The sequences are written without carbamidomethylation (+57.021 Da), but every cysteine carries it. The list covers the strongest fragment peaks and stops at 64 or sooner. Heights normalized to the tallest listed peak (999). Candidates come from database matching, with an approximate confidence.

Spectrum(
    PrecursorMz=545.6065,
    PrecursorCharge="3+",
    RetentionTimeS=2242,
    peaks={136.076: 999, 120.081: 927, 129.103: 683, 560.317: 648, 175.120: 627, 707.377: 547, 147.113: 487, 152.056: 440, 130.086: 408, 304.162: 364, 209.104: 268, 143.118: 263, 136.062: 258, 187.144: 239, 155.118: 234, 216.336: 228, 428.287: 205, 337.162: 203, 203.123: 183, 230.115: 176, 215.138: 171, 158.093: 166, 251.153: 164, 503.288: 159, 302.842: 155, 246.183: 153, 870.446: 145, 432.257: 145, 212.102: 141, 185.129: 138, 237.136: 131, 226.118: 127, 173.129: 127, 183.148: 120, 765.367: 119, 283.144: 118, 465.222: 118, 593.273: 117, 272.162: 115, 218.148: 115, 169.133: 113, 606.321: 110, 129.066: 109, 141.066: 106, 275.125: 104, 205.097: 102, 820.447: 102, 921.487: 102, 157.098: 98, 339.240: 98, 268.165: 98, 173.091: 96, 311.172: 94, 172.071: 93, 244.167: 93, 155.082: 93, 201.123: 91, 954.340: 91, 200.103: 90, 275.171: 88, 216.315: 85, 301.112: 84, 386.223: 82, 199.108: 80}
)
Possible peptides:
#1 AHQQQTAYFGATVGR | 0.99
Mods: none; Chemical formula: C71H107N23O22; Error: +1.0 ppm; Bond coverage: 10 of 14; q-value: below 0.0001; Species: Proteus mirabilis; Observed mass: 1633.798 Da; Residues whose order the peaks leave open: A1-H2, T6-A7, T12-G14
Fragment matches: 120.081 = immonium F, 136.076 = immonium Y, 158.093 = y1-NH3, 175.120 = y1, 209.104 = b2, 212.102 = int(GAT-H2O), 230.115 = int(GAT), 272.162 = int(ATV), 337.162 = b3, 432.257 = y4, 465.222 = b4, 503.288 = y5, 560.317 = y6, 593.273 = b5, 707.377 = y7, 765.367 = b7, 870.446 = y8

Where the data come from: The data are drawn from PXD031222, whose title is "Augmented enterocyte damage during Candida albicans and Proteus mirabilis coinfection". The study's record names Candida albicans and Proteus mirabilis HI4320. Recorded for this sample: strain: HI4320; medium: KBM cell culture medium; treatment: none (unconditioned medium); time: 5 h. The proteins were cleaved with trypsin. Measured on Q Exactive HF.